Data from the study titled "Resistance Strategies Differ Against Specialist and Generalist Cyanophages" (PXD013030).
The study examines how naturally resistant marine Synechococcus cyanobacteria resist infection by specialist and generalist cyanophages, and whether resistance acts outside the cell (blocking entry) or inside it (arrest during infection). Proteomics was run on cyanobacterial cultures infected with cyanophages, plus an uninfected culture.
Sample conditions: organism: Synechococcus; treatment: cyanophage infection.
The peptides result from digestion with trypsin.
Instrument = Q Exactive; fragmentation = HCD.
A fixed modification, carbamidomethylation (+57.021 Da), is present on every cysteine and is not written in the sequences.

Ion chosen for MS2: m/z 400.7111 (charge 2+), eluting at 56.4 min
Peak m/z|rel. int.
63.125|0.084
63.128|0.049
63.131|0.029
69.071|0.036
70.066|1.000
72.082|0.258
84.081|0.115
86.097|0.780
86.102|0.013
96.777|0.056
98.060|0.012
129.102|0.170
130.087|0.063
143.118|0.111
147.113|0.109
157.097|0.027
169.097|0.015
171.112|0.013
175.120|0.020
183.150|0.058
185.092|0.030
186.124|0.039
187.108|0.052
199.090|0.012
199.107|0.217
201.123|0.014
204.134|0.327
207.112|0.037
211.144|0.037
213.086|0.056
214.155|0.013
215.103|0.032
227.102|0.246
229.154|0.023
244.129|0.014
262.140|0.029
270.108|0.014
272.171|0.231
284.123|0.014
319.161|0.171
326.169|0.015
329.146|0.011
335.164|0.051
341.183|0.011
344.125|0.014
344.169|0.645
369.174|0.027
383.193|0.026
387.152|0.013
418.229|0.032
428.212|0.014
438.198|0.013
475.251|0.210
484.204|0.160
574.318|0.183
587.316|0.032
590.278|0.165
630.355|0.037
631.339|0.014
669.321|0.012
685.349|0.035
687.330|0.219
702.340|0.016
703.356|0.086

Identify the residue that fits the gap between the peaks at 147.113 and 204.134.
Between the peaks lies a gap of 57.021, matching glycine (G), for which the residue mass is 57.021.

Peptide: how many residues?
Residue count: 8.

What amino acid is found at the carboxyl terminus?
K, that is, lysine.

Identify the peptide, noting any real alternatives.
IPDGVDGK, firm

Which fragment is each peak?
70.066 -> immonium P | 72.082 -> immonium V | 84.081 -> immonium K-NH3 | 86.097 -> immonium L/I | 129.102 -> y1-H2O | 130.087 -> y1-NH3 | 147.113 -> y1 | 157.097 -> internal GV | 183.150 -> a2 | 185.092 -> internal PD-CO | 186.124 -> y2-H2O | 187.108 -> y2-NH3 | 204.134 -> y2 | 211.144 -> b2 | 213.086 -> internal PD | 215.103 -> internal VD | 270.108 -> internal PDG | 319.161 -> y3 | 326.169 -> b3 | 329.146 -> internal GVDG | 335.164 -> y7-H2O++ | 344.169 -> y7++ | 369.174 -> internal PDGV | 383.193 -> b4 | 387.152 -> internal DGVD | 418.229 -> y4 | 475.251 -> y5 | 484.204 -> internal PDGVD | 590.278 -> y6 | 669.321 -> y7-H2O | 687.330 -> y7

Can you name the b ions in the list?
b2, b3 and b4.

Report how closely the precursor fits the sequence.
Using the theoretical m/z of 400.7111, one obtains an error of +0.1 ppm.

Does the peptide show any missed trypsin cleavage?
Zero missed sites.

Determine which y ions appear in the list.
y1, y2, y3, y4, y5, y6 and y7.